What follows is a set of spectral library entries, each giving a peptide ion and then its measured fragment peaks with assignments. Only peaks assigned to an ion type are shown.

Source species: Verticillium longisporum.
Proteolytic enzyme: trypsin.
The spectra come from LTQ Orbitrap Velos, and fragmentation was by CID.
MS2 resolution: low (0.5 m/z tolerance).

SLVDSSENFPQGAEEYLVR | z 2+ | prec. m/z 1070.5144
550.4/0.05 = y4
679.5/0.06 = y5
718.4/0.02 = b7
808.5/0.09 = y6
809.6/0.02 = y6 isotope
815.4/0.03 = b8-NH3
832.4/0.04 = b8
863.4/0.02 = y15++
921.1/0.03 = y16++
936.5/0.09 = y8
937.6/0.03 = y8 isotope
961.4/0.13 = b9-H2O
962.4/0.14 = b9-NH3
963.4/0.03 = b9-NH3 isotope
979.4/0.31 = b9
980.4/0.06 = b9 isotope
1047.7/0.02 = y9-NH3
1161.6/1.00 = y10
1162.7/0.31 = y10 isotope
1204.5/0.03 = b11
1205.5/0.02 = b11 isotope
1308.7/0.13 = y11
1309.7/0.07 = y11 isotope
1332.5/0.05 = b13
1333.7/0.02 = b13 isotope
1422.7/0.09 = y12
1423.8/0.06 = y12 isotope
1551.8/0.03 = y13
1552.9/0.01 = y13 isotope
1590.7/0.03 = b15
1638.9/0.04 = y14
1639.9/0.02 = y14 isotope
1753.6/0.06 = b16
1754.6/0.01 = b16 isotope
1866.8/0.03 = b17
1948.9/0.03 = b18-NH3
1965.7/0.08 = b18
1966.9/0.05 = b18 isotope
Est. probability: 0.99

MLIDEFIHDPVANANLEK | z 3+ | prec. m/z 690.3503
217.2/0.16 = a2
245.2/0.14 = b2
478.4/0.15 = y9++
574.5/0.14 = y5
604.3/0.09 = y11++
606.4/0.19 = b10++
646.7/0.20 = y17+++ or b11-H2O++
734.5/0.15 = y13++
759.3/0.22 = y7
799.2/0.16 = y14++
856.7/0.77 = y15++
912.9/1.00 = y16++
955.6/0.28 = y9
Est. probability: 0.99